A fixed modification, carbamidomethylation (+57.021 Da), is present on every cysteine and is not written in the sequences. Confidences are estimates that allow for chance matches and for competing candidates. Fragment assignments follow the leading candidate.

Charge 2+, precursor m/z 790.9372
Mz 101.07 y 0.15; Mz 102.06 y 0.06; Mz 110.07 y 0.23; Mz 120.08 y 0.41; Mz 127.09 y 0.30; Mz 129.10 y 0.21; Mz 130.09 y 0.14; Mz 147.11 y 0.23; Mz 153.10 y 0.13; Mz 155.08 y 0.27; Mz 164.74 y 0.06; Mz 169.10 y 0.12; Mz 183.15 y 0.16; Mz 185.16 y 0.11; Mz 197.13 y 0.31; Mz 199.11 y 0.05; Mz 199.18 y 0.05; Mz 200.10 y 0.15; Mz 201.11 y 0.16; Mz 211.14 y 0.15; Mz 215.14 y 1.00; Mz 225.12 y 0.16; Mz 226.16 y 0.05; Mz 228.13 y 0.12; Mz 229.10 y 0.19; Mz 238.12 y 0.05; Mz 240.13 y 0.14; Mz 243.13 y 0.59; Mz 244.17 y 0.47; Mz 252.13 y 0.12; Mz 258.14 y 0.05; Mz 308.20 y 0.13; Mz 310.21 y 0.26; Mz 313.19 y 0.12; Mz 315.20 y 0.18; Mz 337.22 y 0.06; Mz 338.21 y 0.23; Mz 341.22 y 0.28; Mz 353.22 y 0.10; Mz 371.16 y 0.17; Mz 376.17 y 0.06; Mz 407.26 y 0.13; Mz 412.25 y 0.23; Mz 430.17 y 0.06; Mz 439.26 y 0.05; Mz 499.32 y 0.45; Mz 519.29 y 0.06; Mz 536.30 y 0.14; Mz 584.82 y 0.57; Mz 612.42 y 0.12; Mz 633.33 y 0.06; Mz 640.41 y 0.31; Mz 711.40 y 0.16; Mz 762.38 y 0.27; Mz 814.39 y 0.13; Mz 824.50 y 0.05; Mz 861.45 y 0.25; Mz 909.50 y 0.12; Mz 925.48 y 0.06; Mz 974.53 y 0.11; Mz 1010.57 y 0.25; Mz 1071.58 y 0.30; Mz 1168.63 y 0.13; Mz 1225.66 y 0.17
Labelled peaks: 147.11 -> y1 | 244.17 -> y2 | 315.20 -> y3 | 519.29 -> y5 | 633.33 -> y6 | 762.38 -> y7 | 861.45 -> y8 | 974.53 -> y9 | 1071.58 -> y10 | 536.30 -> y10++ | 1168.63 -> y11 | 584.82 -> y11++ | 1225.66 -> y12 | 243.13 -> b2 | 129.10 -> y1-H2O | 130.09 -> y1-NH3 | 226.16 -> y2-H2O | 225.12 -> b2-H2O | 338.21 -> b3-H2O | 102.06 -> a1 | 215.14 -> a2 | 127.09 -> int(GP-CO) | 155.08 -> int(GP) | 169.10 -> int(AP) | 183.15 -> int(PL-CO) | 211.14 -> int(PL) | 252.13 -> int(GPP) | 308.20 -> int(PPL) | 310.21 -> int(PLV) | 407.26 -> int(PPLV) | 439.26 -> int(PLVE) | 120.08 -> imm(F)
Call: ELLGPPLVENGFAPK
Reliability: very strong, 99%
Alternatives: n/a
Calculated mass: 1579.8610 Da
Intensity explained: 61%
Backbone bonds with an ion: 12 of 14
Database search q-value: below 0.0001
Protein: E3 SUMO-protein ligase RanBP2 (Ranbp2, Q9ERU9)
Residues: 1379-1393
Measured neutral mass: 1579.860 Da

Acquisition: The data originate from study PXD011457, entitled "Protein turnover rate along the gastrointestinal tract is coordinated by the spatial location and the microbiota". Material from Mus musculus was analysed. Sample details: fraction: SAX fraction pH 11. Proteins were subjected to digestion with trypsin. Method used for fragmentation: HCD.